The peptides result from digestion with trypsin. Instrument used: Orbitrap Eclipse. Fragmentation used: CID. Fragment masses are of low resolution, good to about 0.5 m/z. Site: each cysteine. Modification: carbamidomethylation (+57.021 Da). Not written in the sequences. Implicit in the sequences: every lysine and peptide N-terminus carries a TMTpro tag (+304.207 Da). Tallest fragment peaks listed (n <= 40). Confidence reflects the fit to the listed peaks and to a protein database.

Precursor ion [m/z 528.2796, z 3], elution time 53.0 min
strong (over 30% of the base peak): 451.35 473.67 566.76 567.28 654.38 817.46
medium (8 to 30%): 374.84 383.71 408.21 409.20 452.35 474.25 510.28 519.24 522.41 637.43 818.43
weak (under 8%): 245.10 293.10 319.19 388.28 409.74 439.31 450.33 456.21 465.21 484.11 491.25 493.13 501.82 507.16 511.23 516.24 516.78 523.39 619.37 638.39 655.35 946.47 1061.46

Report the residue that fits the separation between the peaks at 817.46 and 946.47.
Spacing 129.01 -> glutamate (E), residue mass 129.04.

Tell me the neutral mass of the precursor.
1581.817 Da = 3 × (m/z − 1.00728).

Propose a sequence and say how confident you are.
GEYYEDAK
Estimated confidence: 0.99
Competing matches: none

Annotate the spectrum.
[(319.19, "y3^2+"), (374.84, "y4-18^2+"), (383.71, "y4^2+"), (409.20, "b4^2+"), (451.35, "y1"), (452.35, "y1 iso1"), (473.67, "b5^2+"), (491.25, "b2"), (522.41, "y2"), (523.39, "y2 iso1"), (566.76, "b7^2+"), (619.37, "y3-18"), (637.43, "y3"), (638.39, "y3 iso1"), (654.38, "b3"), (655.35, "b3 iso1"), (817.46, "b4"), (818.43, "b4 iso1"), (946.47, "b5"), (1061.46, "b6")]